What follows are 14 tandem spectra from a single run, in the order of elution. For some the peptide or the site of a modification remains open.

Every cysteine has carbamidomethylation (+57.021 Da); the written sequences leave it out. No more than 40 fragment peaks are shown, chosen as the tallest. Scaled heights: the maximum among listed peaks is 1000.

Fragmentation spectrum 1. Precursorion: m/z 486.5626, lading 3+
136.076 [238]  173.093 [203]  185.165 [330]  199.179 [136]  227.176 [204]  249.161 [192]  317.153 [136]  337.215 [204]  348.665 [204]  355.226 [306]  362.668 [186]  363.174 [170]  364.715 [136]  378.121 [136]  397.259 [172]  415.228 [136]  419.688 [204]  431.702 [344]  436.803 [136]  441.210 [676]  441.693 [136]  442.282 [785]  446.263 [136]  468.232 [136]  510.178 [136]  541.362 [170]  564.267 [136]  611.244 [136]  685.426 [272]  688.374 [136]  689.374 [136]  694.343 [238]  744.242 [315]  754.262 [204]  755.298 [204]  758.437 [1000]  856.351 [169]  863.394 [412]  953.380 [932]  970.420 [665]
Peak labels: no ion series assigned
Candidate: no confident match

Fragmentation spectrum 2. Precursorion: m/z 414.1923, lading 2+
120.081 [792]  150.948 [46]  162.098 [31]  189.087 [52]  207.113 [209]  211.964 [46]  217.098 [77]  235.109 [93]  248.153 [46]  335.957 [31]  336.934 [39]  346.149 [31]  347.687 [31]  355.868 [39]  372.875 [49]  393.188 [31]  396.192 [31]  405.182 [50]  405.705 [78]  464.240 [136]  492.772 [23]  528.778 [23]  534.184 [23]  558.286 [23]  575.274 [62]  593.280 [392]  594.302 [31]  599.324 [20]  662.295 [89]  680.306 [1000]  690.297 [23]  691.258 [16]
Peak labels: 464.24: y4 | 593.28: y5 +E | 680.31: y6 +S | 235.11: b2 +FS | 575.27: y5-18 | 662.30: y6-18 | 217.10: b2-18 | 207.11: a2 | 405.18: parent-18^2+ | 120.08: imm F
Candidate: FSESETK, probability 60%

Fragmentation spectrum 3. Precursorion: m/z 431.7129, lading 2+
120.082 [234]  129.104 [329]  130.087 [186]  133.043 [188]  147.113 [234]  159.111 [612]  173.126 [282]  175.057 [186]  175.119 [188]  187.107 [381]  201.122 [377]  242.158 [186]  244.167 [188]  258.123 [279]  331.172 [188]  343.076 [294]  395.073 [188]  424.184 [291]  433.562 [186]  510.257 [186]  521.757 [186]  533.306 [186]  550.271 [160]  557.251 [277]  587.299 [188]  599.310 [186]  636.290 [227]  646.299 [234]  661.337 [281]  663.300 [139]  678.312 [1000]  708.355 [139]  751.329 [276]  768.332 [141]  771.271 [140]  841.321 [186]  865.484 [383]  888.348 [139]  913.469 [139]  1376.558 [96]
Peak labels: no ion series assigned
Candidate: no reliable match

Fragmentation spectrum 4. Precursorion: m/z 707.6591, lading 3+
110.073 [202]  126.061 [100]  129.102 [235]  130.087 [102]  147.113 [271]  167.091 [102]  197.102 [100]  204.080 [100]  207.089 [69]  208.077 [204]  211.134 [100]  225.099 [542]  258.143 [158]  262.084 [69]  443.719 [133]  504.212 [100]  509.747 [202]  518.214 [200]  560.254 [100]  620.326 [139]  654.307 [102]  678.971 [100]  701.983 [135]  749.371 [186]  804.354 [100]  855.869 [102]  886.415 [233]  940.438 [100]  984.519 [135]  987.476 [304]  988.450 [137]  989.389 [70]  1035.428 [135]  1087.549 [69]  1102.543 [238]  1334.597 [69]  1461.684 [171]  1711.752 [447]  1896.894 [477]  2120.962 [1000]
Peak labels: no ion series assigned
Candidate: none found

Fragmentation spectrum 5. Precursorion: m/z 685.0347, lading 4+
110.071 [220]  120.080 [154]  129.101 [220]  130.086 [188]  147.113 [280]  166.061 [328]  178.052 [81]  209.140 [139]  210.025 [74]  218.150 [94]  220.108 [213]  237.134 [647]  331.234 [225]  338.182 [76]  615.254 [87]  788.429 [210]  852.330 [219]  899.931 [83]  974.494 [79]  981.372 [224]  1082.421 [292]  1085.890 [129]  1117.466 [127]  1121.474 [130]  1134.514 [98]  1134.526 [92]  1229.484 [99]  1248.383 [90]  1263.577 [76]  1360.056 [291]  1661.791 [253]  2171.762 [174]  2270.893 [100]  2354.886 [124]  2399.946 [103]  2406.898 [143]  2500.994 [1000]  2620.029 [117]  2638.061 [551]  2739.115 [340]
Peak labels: no ion series assigned
Candidate: not identified

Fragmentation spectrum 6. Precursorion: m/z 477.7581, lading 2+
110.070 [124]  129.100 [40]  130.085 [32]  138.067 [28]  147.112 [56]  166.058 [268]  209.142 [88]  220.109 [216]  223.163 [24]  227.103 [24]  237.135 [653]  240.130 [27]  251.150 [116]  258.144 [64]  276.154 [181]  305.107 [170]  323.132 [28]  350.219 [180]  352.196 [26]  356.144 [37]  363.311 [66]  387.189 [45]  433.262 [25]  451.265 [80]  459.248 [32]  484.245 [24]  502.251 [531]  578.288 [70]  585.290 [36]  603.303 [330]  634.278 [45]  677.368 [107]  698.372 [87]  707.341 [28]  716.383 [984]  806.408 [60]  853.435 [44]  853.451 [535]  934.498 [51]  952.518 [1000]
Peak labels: no ion series assigned
Candidate: unknown

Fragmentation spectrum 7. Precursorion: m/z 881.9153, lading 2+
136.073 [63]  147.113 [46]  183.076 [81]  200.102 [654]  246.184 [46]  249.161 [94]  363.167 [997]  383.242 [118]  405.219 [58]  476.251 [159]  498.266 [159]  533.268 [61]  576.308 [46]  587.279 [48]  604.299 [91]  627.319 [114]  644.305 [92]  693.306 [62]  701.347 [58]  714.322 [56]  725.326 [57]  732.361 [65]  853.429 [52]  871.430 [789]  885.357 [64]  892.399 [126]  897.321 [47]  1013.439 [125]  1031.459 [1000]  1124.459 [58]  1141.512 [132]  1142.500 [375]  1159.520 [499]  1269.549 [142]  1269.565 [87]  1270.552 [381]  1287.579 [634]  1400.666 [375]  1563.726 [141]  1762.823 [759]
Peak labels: no ion series assigned
Candidate: no peptide assigned

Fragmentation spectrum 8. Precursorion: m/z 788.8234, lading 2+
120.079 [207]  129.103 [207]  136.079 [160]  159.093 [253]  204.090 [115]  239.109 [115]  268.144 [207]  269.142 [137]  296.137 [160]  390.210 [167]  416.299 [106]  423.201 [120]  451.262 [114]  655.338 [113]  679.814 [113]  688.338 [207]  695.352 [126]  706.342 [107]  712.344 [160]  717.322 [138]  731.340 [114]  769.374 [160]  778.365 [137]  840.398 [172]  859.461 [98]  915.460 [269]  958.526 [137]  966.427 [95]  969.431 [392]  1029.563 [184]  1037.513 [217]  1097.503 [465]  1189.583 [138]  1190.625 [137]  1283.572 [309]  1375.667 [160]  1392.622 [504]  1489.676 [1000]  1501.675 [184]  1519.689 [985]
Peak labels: no ion series assigned
Candidate: no confident match

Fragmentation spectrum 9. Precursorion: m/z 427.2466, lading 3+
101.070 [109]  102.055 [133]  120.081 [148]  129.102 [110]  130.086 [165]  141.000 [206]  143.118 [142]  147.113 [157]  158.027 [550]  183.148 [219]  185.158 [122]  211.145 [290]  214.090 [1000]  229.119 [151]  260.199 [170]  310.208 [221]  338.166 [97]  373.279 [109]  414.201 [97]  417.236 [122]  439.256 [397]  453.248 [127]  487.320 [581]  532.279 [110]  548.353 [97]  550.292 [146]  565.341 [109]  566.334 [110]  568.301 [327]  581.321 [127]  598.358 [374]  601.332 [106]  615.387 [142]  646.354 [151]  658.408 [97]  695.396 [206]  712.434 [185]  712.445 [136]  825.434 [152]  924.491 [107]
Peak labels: no ion series assigned
Candidate: no confident match

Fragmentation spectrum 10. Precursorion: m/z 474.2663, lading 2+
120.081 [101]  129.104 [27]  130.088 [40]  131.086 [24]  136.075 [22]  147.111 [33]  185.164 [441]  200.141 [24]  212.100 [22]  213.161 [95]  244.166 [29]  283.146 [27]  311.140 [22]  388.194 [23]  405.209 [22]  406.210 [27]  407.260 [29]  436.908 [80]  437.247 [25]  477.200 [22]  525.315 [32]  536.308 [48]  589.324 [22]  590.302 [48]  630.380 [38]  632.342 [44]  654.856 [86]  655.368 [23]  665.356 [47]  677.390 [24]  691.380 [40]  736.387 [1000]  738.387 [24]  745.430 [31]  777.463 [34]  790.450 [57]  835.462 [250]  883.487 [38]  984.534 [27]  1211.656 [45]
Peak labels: 147.11: y1 +K | 244.17: y2 +P | 589.32: b5 | 130.09: y1-17 | 120.08: imm F
Candidate: ISQFIDPK, probability 25%

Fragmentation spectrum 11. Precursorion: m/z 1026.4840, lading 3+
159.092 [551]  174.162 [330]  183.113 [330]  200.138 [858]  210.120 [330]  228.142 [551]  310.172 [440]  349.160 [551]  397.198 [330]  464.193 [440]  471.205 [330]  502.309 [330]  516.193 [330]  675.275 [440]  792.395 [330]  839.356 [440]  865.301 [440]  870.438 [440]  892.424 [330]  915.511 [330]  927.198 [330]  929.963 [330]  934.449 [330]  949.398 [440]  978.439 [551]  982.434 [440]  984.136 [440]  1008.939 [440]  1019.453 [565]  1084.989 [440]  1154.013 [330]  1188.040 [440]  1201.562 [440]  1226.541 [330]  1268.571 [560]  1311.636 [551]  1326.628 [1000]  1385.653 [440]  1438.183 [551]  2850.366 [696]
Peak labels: no ion series assigned
Candidate: unidentified

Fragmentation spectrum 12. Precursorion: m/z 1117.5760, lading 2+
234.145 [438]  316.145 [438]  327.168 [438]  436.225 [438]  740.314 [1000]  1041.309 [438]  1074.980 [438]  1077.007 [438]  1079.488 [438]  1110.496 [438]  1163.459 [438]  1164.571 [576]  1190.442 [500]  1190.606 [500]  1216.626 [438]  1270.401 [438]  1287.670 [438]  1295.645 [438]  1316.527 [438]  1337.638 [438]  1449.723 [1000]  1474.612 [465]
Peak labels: no ion series assigned
Candidate: not identified

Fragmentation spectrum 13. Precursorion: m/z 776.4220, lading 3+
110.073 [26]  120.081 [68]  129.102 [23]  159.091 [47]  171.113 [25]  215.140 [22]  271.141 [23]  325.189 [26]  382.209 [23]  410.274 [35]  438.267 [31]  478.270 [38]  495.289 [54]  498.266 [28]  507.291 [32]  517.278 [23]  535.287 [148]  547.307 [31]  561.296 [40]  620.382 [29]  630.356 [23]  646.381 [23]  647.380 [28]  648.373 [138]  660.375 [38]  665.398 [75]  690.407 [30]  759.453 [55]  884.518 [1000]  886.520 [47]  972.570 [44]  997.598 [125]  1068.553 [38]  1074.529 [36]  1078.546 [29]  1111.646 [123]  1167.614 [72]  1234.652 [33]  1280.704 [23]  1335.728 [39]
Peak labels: no ion series assigned
Candidate: not identified

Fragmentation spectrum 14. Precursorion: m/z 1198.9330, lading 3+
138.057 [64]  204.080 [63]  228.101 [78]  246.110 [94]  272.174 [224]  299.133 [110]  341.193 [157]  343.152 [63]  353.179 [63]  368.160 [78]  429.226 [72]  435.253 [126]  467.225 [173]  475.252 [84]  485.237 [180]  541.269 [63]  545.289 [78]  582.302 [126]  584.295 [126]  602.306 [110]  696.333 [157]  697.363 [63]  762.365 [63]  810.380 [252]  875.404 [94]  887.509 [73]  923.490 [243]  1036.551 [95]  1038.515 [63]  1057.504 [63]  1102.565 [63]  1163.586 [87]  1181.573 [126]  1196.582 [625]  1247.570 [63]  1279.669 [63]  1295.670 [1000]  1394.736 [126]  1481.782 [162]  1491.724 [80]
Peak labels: no ion series assigned
Candidate: unassigned

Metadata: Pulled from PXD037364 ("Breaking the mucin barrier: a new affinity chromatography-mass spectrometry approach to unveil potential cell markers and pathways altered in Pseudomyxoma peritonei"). The study's record names Homo sapiens and Trypanosoma cruzi cruzi. Mucin homogenised, Con A then albumin/IgG depletion columns, acetone precipitation, EasyPep trypsin digestion; nanoLC on TripleTOF 6600+, pooled DDA runs for spectral library, samples by SWATH DIA. Cleavage enzyme: trypsin. The data come from TripleTOF 6600.